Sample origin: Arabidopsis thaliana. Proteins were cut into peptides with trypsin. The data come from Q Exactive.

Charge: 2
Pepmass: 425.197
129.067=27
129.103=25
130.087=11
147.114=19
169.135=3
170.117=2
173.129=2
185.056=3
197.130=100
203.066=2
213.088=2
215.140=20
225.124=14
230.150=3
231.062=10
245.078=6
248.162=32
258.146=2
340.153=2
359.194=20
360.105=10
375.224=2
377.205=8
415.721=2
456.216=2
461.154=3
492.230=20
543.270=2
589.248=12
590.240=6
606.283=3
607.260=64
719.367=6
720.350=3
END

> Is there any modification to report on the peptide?
Modifications to report: none.

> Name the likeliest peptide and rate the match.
{"EIDDETK": 0.99}

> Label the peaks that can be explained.
y5 at 607.260; y2 at 248.162; y1-H2O at 129.103; y4 at 492.230; a2 at 215.140; y3-H2O at 359.194; y1 at 147.114; b2-H2O at 225.124; y5-H2O at 589.248; y1-NH3 at 130.087; DD internal at 231.062; DDE internal at 360.105; y3 at 377.205; DE internal at 245.078; y5-NH3 at 590.240; y2-H2O at 230.150; DDET internal at 461.154; y6 at 720.350; DD-CO internal at 203.066; b3-H2O at 340.153